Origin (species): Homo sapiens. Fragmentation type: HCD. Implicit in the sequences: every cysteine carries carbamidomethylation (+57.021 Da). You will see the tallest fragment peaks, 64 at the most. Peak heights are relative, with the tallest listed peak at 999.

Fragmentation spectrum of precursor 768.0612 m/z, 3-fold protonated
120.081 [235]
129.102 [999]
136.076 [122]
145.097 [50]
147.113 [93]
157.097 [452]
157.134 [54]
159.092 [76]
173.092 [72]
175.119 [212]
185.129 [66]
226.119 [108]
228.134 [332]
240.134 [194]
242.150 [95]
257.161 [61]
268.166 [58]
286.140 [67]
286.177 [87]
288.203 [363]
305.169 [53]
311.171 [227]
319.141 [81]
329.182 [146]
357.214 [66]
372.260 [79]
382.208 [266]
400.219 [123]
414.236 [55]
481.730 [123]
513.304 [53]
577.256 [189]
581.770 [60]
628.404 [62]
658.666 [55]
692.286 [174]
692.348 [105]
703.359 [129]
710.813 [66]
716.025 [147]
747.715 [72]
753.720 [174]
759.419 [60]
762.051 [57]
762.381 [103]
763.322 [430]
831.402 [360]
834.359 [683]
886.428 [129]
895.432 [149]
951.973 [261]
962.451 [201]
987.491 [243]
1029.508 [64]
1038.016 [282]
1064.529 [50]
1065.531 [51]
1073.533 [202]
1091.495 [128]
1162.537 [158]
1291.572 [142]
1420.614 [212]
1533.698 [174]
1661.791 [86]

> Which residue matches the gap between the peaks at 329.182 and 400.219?
That is a gap of 71.037, so it matches alanine (A) (residue mass 71.037).

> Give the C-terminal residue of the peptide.
G (glycine).

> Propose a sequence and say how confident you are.
[+43.0058]-LATALQKLEEAEKAADESERG, probability 99%

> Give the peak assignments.
a1: 129.102
int(AT-CO): 145.097
b1: 157.097
int(AL-CO): 157.134
int(AT): 173.092
int(AL): 185.129
b2: 228.134
int(LQ): 242.150
int(QK): 257.161
int(TAL-H2O): 268.166
int(TAL): 286.177
b3-H2O: 311.171
b3: 329.182
int(ATAL): 357.214
b4-H2O: 382.208
b4: 400.219
int(TALQ): 414.236
y9(2+): 481.730
b5: 513.304
y5: 577.256
y11(2+): 581.770
y18(3+): 658.666
y6: 692.286
y19(3+): 692.348
y13(2+): 710.813
y20(3+): 716.025
precursor-H2O(3+): 762.051
precursor-NH3(3+): 762.381
y7: 763.322
y15(2+): 831.402
y8: 834.359
y16-H2O(2+): 886.428
y16(2+): 895.432
y17(2+): 951.973
y9: 962.451
y18(2+): 987.491
y19-NH3(2+): 1029.508
y19(2+): 1038.016
y20-H2O(2+): 1064.529
y20(2+): 1073.533
y10: 1091.495
y11: 1162.537
y12: 1291.572
y13: 1420.614
y14: 1533.698
y15: 1661.791